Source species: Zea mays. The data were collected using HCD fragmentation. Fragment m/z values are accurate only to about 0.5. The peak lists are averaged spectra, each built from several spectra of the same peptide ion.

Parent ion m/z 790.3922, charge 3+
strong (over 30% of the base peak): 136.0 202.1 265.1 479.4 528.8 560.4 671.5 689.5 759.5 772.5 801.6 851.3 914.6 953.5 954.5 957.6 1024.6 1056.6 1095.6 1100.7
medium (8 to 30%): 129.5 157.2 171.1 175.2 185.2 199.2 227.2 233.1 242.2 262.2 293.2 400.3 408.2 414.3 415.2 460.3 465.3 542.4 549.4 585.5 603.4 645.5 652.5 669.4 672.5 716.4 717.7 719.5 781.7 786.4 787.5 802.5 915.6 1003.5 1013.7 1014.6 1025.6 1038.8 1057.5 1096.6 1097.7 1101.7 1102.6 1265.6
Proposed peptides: {"YEDNFDANSNVSVIIQPTSKK": "fairly confident"}
Modified residues: none
Chemical formula: C103H161N27O37
Theoretical neutral mass: 2368.1547 Da
Intensity explained: 32%
Order not fixed by the main ion series: Y1-E2, N4-F5, D6-S9, N10-V11, I15-Q16, P17-K21
Assignments: y5+ = 560.4; y7+ = 801.6; y8+ = 914.6; y9+ = 1013.7; y10+ = 1100.7; y16++ = 851.3; b2+ = 293.2; b3+ = 408.2; b5+ = 669.4; b9+ = 1056.6; y6-NH3+ = 671.5; b13-H2O++ = 719.5; a2+ = 265.1; y6-NH3+ isotope = 672.5; y7+ isotope = 802.5; y8+ isotope = 915.6; y9+ isotope = 1014.6; b9+ isotope = 1057.5; y10+ isotope = 1101.7